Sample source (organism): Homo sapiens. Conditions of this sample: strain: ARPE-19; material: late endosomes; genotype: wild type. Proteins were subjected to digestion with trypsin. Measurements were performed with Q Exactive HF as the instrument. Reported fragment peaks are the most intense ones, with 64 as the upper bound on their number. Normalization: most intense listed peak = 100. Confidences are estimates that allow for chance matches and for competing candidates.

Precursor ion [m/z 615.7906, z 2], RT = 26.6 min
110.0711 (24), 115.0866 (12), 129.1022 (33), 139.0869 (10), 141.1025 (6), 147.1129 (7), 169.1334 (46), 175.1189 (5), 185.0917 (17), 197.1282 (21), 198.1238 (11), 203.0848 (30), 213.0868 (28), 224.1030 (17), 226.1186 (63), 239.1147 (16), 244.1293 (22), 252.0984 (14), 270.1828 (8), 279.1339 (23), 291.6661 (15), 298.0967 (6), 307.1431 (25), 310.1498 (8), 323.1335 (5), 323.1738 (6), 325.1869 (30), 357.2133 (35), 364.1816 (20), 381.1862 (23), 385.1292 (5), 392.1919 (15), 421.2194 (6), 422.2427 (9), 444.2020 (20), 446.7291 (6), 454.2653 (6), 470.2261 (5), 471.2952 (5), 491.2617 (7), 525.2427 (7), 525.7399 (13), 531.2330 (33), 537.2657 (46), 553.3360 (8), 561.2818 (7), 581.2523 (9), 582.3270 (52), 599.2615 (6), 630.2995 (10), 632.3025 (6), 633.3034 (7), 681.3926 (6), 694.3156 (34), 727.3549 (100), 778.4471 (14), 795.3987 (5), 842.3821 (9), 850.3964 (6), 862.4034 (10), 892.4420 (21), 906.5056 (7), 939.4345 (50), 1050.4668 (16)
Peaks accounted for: 537.2657 y6; 850.3964 y9 +PTD; 239.1147 b2 +HT; 310.1498 b3 +A; 381.1862 b4 +A; 694.3156 b7 +PTD; 862.4034 b9 +PA; 197.1282 y2-H2O; 561.2818 b6-H2O; 110.0711 imm. H
Putative IDs:
- HTAAPTDPAD(-18.01)GPV (outside chance)